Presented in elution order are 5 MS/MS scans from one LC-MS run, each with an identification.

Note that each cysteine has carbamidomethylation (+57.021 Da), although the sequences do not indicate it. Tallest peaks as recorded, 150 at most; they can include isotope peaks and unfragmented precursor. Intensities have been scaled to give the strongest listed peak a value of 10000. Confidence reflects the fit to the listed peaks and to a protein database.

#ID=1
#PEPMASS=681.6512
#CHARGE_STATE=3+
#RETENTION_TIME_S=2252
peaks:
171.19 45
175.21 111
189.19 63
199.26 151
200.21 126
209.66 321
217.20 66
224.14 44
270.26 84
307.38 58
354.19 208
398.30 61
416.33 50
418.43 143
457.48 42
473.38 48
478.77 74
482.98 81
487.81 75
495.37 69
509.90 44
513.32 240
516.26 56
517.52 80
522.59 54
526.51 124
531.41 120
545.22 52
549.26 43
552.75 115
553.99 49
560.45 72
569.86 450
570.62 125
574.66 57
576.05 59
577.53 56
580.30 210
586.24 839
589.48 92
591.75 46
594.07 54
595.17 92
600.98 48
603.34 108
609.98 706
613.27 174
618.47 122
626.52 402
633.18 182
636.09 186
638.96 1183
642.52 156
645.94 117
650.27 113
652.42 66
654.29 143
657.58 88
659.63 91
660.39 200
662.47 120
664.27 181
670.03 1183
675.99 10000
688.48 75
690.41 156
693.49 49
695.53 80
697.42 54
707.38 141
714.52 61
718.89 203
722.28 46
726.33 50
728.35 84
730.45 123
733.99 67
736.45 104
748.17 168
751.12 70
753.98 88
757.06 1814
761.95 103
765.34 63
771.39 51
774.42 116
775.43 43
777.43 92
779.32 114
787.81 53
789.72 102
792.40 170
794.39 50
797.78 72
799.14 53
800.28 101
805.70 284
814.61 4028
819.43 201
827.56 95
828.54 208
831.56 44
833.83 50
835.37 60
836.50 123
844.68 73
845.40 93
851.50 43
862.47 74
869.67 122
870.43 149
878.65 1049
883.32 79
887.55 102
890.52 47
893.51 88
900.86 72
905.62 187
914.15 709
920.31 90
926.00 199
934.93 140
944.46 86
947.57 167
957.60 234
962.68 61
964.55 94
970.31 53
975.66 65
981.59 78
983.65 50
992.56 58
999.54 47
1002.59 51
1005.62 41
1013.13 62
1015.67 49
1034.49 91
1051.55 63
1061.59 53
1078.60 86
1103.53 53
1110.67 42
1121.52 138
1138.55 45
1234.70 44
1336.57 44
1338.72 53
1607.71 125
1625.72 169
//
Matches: {"ESAKDFNISSQESSDSRR": "confident"}
Share of listed intensity explained: 62%
Cleavages seen: 9 of 17
Residues whose order the peaks leave open: F6-N7, S9-E12, S13-D15, S16-R18
Peaks accounted for:
- 675.99: p-18^3
- 814.61: y_14^2
- 757.06: y_13^2
- 638.96: y_17^3
- 878.65: y_15^2
- 586.24: y_15^3
- 914.15: y_16^2
- 609.98: y_16^3
- 569.86: y_10^2
- 626.52: y_11^2
- 209.66: y_3^2
- 513.32: b_5-18
- 957.60: y_17^2
- 354.19: y_6^2
- 819.43: y_7-17

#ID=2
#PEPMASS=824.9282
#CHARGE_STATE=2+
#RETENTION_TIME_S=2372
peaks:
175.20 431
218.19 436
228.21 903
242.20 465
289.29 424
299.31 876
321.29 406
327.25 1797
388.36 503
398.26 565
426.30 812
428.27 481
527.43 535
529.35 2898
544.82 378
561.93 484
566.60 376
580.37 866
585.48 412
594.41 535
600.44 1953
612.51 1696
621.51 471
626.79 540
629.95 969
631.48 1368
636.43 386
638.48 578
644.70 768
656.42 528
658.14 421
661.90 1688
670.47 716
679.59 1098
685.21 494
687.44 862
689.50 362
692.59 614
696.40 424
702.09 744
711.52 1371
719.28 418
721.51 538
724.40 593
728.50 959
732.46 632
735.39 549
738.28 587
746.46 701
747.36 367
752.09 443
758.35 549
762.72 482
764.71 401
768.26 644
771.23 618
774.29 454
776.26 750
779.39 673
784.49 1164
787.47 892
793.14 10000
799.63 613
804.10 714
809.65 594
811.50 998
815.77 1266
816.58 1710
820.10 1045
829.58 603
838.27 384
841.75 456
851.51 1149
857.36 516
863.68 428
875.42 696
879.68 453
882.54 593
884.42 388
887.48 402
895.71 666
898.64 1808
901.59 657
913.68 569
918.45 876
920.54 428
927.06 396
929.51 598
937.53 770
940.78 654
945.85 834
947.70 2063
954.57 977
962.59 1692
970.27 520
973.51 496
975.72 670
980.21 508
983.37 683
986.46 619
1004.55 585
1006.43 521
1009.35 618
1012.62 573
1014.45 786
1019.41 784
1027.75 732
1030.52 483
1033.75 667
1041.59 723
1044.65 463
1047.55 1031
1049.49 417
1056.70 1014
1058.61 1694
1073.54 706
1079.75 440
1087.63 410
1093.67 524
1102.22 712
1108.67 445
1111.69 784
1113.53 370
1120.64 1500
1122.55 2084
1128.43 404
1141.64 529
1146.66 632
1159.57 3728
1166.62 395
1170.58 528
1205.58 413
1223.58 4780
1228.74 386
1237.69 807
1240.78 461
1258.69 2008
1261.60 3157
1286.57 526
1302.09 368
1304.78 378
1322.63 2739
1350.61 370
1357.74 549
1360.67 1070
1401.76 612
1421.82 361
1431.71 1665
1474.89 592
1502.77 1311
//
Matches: {"GGLVVTCSM[Oxidation]KAPASVR": "confident"}
Share of listed intensity explained: 28%
Cleavages seen: 10 of 15
Residues whose order the peaks leave open: G1-L3, P12-V15
Peaks accounted for:
- 1223.58: y_11
- 529.35: y_5
- 1322.63: y_12
- 1122.55: y_10
- 600.44: y_6
- 327.25: b_4
- 612.51: y_11^2
- 962.59: y_9
- 661.90: y_12^2
- 1120.64: b_11
- 711.52: y_13^2 or y_7-17
- 815.77: p-18^2
- 728.50: y_7
- 228.21: b_3
- 787.47: y_15-18^2
- 299.31: a_4
- 687.44: b_7
- 426.30: b_5
- 746.46: a_8
- 875.42: y_8
- 1474.89: b_15
- 398.26: a_5
- 1357.74: b_14-18
- 527.43: b_6
- 175.20: y_1
- 1049.49: b_10
- 1205.58: y_11-18
- 1304.78: y_12-18
- 1421.82: y_13

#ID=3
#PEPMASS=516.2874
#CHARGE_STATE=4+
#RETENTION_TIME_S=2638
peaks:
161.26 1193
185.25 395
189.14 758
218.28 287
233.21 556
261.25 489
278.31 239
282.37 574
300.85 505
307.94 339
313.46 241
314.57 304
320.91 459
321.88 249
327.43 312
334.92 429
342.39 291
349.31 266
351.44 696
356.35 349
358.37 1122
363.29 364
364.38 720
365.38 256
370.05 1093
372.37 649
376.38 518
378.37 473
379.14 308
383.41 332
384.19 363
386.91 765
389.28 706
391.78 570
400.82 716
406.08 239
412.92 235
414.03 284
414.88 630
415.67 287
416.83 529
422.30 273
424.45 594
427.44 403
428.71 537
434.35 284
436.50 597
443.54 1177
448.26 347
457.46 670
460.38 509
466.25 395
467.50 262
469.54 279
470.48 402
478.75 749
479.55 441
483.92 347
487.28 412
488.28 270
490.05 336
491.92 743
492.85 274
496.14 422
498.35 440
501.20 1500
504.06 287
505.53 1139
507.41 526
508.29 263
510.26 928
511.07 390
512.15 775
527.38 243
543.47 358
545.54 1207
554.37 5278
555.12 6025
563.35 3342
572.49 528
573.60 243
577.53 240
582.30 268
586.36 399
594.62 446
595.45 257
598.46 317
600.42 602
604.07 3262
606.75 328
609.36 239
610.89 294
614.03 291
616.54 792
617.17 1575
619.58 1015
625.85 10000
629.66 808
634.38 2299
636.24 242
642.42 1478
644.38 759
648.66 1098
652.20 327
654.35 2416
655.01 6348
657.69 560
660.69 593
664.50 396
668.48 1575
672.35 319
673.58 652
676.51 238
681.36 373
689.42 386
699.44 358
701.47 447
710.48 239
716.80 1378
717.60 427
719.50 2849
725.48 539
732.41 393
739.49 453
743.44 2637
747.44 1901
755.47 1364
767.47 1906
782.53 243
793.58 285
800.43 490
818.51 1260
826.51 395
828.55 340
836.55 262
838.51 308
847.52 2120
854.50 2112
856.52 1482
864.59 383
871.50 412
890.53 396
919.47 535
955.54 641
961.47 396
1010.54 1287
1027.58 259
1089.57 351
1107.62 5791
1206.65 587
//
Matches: {"TSGARGNVIVPYKTIEGTAK": "confident"}
Share of listed intensity explained: 33%
Cleavages seen: 9 of 19
Residues whose order the peaks leave open: T1-S2, G3-N7, T14-E16, G17-K20
Peaks accounted for:
- 625.85: y_18^3
- 1107.62: y_10
- 554.37: y_10^2
- 563.35: b_16^3
- 604.07: y_11^2
- 719.50: y_7
- 743.44: b_8
- 847.52: y_8
- 856.52: b_9
- 1010.54: y_9
- 545.54: y_10-18^2
- 370.05: y_10^3
- 644.38: b_7
- 189.14: b_2
- 955.54: b_10
- 1206.65: y_11
- 838.51: b_9-18

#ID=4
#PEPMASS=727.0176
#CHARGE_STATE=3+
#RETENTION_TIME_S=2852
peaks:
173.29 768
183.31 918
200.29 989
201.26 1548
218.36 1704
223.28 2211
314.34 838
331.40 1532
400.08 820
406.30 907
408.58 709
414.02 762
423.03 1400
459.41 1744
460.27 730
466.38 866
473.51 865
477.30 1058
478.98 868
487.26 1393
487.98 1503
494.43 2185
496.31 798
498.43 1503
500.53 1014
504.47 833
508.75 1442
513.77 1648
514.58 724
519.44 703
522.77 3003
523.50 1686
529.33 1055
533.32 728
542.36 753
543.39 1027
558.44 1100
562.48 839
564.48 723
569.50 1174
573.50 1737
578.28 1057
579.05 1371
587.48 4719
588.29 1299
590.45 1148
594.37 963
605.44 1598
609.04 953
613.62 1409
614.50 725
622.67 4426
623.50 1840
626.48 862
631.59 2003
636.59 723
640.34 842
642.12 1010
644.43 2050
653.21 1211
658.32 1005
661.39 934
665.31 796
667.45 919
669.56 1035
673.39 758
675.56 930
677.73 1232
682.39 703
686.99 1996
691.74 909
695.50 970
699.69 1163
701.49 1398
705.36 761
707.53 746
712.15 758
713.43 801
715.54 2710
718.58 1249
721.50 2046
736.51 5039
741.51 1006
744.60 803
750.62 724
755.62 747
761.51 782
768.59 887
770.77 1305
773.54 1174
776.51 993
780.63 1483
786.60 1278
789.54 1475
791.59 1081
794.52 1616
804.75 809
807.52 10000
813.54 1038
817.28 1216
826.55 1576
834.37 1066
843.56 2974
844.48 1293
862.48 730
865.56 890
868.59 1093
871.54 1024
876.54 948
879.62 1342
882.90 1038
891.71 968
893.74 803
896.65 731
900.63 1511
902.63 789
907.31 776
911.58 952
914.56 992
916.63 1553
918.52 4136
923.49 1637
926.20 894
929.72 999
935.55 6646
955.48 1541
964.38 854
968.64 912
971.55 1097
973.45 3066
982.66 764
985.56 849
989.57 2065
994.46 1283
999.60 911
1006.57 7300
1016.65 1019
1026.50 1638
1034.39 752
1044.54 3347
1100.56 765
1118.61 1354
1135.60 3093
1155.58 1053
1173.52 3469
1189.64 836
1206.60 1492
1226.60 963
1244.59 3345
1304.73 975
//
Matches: {"SYKHQAEEAEAQANQYLAK": "confident"}
Share of listed intensity explained: 38%
Cleavages seen: 10 of 18
Residues whose order the peaks leave open: S1-Q5, A6-E8, N14-Q15, A18-K19
Peaks accounted for:
- 807.52: y_7
- 1006.57: y_9
- 935.55: y_8
- 736.51: y_6
- 587.48: b_10^2
- 622.67: b_11^2
- 918.52: y_8-17
- 1173.52: b_10
- 1044.54: b_9
- 1244.59: b_11
- 1135.60: y_10
- 973.45: b_8
- 522.77: b_9^2
- 843.56: b_15^2
- 494.43: y_4
- 644.43: b_5
- 686.99: b_12^2
- 218.36: y_2
- 605.44: y_5-17
- 955.48: b_8-18
- 331.40: y_3
- 1206.60: y_11
- 487.26: b_8^2
- 477.30: y_4-17
- 1155.58: b_10-18
- 768.59: y_14^2

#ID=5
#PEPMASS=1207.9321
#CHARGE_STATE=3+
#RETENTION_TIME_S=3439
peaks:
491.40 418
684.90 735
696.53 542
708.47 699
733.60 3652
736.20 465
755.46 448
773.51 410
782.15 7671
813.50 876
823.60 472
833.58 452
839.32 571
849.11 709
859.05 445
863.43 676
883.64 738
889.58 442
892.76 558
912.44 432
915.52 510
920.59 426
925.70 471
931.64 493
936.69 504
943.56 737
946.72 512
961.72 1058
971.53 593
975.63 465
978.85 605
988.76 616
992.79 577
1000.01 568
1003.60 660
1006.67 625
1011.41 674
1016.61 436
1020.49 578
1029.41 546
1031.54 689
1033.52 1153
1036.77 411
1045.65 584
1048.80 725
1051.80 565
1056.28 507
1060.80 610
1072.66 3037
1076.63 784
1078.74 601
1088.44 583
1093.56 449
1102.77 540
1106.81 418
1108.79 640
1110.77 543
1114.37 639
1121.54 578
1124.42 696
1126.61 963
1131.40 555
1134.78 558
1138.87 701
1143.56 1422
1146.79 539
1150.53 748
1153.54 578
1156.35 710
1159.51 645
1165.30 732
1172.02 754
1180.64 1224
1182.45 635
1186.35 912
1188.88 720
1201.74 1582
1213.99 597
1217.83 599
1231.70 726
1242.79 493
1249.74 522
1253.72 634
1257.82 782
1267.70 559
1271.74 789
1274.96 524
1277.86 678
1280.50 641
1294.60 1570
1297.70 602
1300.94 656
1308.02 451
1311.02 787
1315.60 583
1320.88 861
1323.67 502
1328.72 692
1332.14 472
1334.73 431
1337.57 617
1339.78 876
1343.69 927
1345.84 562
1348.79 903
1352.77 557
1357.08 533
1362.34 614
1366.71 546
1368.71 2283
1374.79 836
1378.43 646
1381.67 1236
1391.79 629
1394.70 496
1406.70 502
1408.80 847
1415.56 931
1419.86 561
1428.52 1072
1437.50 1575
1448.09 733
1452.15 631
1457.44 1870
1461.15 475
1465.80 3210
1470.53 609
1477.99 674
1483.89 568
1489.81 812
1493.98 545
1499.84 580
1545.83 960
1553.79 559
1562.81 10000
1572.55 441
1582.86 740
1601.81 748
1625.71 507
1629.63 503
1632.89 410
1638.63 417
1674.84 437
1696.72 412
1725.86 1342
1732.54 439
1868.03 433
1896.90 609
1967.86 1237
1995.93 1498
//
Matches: {"TDTVYRSPIM[Oxidation]NPYAASLYPPPQAPAANYPAAAAR": "fairly confident"}
Share of listed intensity explained: 33%
Cleavages seen: 12 of 33
Residues whose order the peaks leave open: T1-I9, P12-A14, S16-L17, P24-R34
Peaks accounted for:
- 1562.81: y_16
- 782.15: y_16^2
- 733.60: y_15^2
- 1465.80: y_15
- 1072.66: y_11
- 1368.71: y_14
- 1294.60: b_11
- 1143.56: y_12
- 1725.86: y_17
- 1180.64: b_10
- 1033.52: b_9
- 1126.61: y_12-17
- 1545.83: y_16-17
- 813.50: b_14^2
- 1271.74: y_13
- 863.43: y_17^2
- 1896.90: b_17
- 1625.71: b_14
- 1696.72: b_15

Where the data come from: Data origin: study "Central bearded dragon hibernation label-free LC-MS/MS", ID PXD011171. The sample is from Pogona vitticeps. Digested with trypsin. The mass spectrometer was Orbitrap Fusion Lumos. Low-resolution MS/MS; allow 0.5 m/z on fragment masses.